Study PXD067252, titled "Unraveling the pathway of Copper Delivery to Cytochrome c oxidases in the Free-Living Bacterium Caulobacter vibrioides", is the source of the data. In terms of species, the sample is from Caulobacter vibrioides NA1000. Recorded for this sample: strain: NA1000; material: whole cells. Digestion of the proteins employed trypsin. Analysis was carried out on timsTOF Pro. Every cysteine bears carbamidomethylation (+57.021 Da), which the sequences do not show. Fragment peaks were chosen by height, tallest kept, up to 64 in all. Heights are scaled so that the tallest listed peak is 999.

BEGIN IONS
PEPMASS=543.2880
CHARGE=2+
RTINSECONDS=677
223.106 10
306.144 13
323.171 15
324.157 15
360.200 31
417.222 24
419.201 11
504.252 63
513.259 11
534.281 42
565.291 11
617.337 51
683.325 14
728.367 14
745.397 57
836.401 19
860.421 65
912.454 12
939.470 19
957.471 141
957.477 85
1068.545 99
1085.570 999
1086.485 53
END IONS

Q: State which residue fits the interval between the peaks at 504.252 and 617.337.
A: The gap equals 113.085 and corresponds to leucine or isoleucine (L/I), which has a residue mass of 113.084.

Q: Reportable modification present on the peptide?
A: No modifications to list.

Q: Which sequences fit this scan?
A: {"KPDQLSGGQR": "very strong"}

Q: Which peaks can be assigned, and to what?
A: 323.171 = b3-H2O; 324.157 = b3-NH3; 360.200 = y3; 417.222 = y4; 504.252 = y5; 534.281 = precursor-H2O^2+; 617.337 = y6; 728.367 = y7-NH3; 745.397 = y7; 860.421 = y8; 939.470 = y9-H2O; 957.477 = y9; 1085.570 = precursor

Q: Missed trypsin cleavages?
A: No.

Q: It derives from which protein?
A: Spermidine/putrescine import ATP-binding protein PotA (potA, A0A0H3CCT0), residues 141 to 150.